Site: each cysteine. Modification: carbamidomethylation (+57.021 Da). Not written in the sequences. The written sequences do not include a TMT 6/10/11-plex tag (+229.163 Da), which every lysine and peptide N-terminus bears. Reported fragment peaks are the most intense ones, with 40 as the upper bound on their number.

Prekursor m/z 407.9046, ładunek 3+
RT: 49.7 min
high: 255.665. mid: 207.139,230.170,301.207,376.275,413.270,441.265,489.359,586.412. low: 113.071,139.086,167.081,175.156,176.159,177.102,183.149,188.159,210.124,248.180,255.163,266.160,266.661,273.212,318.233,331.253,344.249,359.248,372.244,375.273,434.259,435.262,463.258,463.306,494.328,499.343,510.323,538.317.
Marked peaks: cleaved tag = 230.170, a1+ = 273.212, b1+ = 301.207, a2+ = 344.249, y1-NH3+ = 359.248, b2+ = 372.244, y1+ = 376.275, b3-H3PO4+ = 441.265, y2+ = 489.359, b4-H3PO4+ = 538.317, y3+ = 586.412
Ranked matches:
1) AAS(+79.97)PPLK - 99%
Monoisotopic mass: 1220.6936 Da; Mass error: -1.3 ppm; Explained intensity: 43%; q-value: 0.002; Protein match: E3 ubiquitin-protein ligase DTX3L (DTX3L, Q8TDB6); Protein's organism: Homo sapiens; Precursor neutral mass: 1220.692 Da

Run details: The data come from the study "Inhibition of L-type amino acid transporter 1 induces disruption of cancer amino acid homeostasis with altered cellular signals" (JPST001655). Sample: Homo sapiens. The sample: material: biliary tract cancer cells; strain: KKU-213; time: 30 min; extract: Fe(III)-IMAC phosphopeptide enrichment. The digestion used trypsin. For these measurements the instrument was Q Exactive.